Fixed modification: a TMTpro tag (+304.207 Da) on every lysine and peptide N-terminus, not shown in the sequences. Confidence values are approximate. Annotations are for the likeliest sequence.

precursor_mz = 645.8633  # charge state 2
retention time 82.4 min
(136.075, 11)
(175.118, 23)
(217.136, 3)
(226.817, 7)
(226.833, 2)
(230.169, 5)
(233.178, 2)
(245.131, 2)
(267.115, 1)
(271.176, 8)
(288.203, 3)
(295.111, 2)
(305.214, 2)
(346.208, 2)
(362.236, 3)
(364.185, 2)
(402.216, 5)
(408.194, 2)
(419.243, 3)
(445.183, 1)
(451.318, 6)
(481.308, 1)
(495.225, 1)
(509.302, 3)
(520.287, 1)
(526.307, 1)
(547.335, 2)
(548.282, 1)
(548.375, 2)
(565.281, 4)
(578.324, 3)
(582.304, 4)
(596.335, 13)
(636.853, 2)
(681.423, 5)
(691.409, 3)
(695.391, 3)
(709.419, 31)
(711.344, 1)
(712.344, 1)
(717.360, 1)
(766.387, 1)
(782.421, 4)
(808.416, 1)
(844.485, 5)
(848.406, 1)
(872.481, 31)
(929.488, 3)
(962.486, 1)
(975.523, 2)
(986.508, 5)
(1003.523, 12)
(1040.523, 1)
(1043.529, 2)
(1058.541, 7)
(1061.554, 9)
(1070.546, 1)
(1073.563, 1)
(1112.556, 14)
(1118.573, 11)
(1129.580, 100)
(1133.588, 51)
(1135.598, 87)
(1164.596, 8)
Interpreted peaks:
  175.118 y1
  288.203 y2
  419.243 y3
  582.304 y4
  695.391 y5
  782.421 y6
  929.488 y7
  362.236 b1
  509.302 b2
  596.335 b3
  709.419 b4
  872.481 b5
  1003.523 b6
  271.176 y2-NH3
  402.216 y3-NH3
  565.281 y4-NH3
  578.324 b3-H2O
  691.409 b4-H2O
  481.308 a2
  681.423 a4
  844.485 a5
  975.523 a6
  636.853 precursor-H2O²⁺
  364.185 SLY internal
  408.194 LYM internal
  495.225 SLYM internal
  136.075 Y immonium
  305.214 whole tag
Candidate: GFSLYMLR - 99%
PTMs: only the fixed ones; Precursor mass error: -0.5 ppm; Bond coverage: 7 of 7; Order not fixed by the main ion series: none

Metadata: Protease for the digest: trypsin. Which instrument? Orbitrap Fusion Lumos.